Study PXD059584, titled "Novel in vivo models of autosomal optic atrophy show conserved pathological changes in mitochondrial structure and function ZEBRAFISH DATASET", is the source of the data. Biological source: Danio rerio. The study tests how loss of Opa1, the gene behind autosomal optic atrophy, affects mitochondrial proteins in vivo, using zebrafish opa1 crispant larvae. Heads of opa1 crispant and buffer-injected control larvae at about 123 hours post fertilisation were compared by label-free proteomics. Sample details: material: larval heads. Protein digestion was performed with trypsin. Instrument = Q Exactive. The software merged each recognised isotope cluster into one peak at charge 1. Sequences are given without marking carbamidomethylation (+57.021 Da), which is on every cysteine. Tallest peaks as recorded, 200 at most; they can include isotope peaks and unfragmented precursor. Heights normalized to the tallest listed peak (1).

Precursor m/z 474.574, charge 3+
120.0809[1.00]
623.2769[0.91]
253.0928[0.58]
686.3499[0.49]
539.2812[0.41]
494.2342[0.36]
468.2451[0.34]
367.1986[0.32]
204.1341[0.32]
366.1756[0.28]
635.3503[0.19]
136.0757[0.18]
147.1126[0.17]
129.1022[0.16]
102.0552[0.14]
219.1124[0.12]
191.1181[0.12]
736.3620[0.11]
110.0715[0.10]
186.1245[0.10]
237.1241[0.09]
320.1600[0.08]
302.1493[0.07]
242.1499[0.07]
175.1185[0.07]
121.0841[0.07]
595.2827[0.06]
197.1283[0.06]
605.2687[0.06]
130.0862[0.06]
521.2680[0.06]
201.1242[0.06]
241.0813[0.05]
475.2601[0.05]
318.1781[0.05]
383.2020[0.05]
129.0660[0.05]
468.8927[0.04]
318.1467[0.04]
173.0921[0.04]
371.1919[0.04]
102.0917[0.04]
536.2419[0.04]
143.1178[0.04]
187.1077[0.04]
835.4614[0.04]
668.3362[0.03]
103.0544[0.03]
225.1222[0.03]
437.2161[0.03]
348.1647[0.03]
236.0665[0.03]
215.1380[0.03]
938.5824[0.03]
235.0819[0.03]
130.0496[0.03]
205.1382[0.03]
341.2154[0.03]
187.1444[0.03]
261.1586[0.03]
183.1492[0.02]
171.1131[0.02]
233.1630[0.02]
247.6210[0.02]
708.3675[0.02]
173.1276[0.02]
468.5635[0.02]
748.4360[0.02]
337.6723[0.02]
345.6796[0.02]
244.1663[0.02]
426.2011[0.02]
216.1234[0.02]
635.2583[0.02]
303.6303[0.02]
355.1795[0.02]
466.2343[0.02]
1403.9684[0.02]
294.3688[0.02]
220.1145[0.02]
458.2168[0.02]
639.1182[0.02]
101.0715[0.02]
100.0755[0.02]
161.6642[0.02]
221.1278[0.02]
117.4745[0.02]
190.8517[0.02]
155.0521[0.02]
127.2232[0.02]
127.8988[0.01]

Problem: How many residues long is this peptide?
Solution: 12 residues in total.

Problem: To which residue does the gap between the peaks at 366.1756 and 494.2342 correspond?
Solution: The spacing comes out at 128.0586. That corresponds to glutamine (Q), residue mass 128.0586.

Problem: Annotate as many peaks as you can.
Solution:
immonium F: 120.08
b5: 623.28
b2: 253.09
y6: 686.35
y5: 539.28
b4: 494.23
y4: 468.25
y3: 367.20
y2: 204.13
b3: 366.18
immonium Y: 136.08
y1: 147.11
y1-H2O: 129.10
immonium E: 102.06
internal-FA: 219.11
internal-FA-CO: 191.12
b6: 736.36
immonium H: 110.07
y2-H2O: 186.12
internal-FAT: 320.16
internal-FAT-H2O: 302.15
internal-IQ: 242.15
immonium F 13C: 121.08
a5: 595.28
b5-H2O: 605.27
y1-NH3: 130.09
y5-H2O: 521.27
precursor-NH3+++: 468.89
internal-AT: 173.09
internal-IQE: 371.19
y2-NH3: 187.11
y6-H2O: 668.34
b3-H2O: 348.16
b2-H2O: 235.08
y2 13C: 205.14
internal-IF: 261.16
internal-IF-CO: 233.16
b4++: 247.62
a6: 708.37
b5-NH3++: 303.63
internal-FA 13C: 220.11
immonium Q: 101.07

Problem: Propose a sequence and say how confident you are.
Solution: DHIQEIFATYGK
Estimated probability: 99%

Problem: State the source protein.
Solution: RNA-binding protein with serine-rich domain 1 (rnps1, Q6PG31), residues 151 to 162.

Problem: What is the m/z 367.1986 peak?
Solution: The identity of the m/z 367.1986 peak is y3: the last 3 residues (YGK), charge 1+.

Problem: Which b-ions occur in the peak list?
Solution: b2, b3, b4, b5 and b6.

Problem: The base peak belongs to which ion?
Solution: Ion immonium F is the peak at m/z 120.0809: the immonium ion of phenylalanine.